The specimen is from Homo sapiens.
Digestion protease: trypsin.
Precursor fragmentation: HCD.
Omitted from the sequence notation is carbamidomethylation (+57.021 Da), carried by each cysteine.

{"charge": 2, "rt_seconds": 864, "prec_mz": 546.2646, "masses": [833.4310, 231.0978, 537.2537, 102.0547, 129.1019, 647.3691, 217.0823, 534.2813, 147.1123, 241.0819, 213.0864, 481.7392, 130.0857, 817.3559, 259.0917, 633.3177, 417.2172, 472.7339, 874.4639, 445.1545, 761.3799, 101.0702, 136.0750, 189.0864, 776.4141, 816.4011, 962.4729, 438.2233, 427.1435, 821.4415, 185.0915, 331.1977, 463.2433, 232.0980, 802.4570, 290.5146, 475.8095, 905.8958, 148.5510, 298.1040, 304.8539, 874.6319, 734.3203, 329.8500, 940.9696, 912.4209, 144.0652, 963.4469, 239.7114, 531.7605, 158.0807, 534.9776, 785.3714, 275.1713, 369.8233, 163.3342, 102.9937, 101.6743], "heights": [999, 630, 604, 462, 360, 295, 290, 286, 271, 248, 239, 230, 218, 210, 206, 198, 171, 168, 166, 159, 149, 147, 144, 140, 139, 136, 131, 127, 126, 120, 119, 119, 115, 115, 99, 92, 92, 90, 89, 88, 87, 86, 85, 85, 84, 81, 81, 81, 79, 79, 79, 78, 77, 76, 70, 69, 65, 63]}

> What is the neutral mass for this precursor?
1090.515 Da. Working: subtract the proton mass 1.00728 from the m/z, then multiply by 2.

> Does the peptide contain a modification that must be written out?
Yes, it bears acetylation on the N-terminus.

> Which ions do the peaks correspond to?
mz,ion
147.1123,y1 +K
463.2433,y3 +RC
534.2813,y4 +A
647.3691,y5 +I
776.4141,y6 +E
833.4310,y7 +G
417.2172,y7^2
962.4729,y8 +E
481.7392,y8^2
259.0917,b2 +[Acetyl]-SE
445.1545,b4 +GE
785.3714,b7 +IAR
129.1019,y1-H2O
130.0857,y1-NH3
816.4011,y7-NH3
472.7339,y8-H2O^2
241.0819,b2-H2O
298.1040,b3-H2O
427.1435,b4-H2O
102.0547,a1
231.0978,a2
537.2537,prec-H2O^2

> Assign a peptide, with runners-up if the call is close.
1. [Acetyl]-SEGEIARCK (very strong, 99%)

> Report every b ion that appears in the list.
b2, b4 and b7.

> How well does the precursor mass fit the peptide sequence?
Compared with the calculated m/z (546.2611), the error amounts to +6.4 ppm.

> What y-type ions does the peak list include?
y1, y3, y4, y5, y6, y7 and y8.